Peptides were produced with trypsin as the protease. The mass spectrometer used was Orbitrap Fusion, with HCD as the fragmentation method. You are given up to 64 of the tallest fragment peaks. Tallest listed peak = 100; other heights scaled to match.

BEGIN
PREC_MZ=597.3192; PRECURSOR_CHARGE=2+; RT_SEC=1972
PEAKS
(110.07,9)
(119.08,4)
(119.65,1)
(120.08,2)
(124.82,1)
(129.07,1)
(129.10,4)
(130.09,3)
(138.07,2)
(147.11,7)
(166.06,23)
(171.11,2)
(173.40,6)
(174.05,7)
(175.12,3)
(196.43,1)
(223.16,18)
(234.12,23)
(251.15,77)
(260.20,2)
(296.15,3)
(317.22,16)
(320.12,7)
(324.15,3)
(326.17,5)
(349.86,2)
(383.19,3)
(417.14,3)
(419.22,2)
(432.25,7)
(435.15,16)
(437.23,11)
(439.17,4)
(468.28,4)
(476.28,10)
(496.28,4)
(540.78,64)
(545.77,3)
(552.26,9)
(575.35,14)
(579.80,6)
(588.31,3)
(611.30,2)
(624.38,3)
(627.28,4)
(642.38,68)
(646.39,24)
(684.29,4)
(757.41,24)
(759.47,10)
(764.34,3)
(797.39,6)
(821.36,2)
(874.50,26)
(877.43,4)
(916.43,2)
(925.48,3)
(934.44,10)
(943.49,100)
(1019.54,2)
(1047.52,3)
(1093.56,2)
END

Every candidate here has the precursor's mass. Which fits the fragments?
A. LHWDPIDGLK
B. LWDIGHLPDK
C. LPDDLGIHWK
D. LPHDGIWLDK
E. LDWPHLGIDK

The answer is A, LHWDPIDGLK.

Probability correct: 0.99
Assigned peaks: 147.11 = y1 | 260.20 = y2 | 317.22 = y3 | 432.25 = y4 | 642.38 = y6 | 757.41 = y7 | 943.49 = y8 | 540.78 = y9^2 | 251.15 = b2 | 437.23 = b3 | 552.26 = b4 | 934.44 = b8 | 1047.52 = b9 | 129.10 = y1-H2O | 130.09 = y1-NH3 | 925.48 = y8-H2O | 419.22 = b3-H2O | 916.43 = b8-H2O | 223.16 = a2 | 588.31 = parent-H2O^2 | 171.11 = internal GL | 296.15 = internal HW-CO | 324.15 = internal HW | 326.17 = internal DPI | 439.17 = internal HWD | 110.07 = immonium H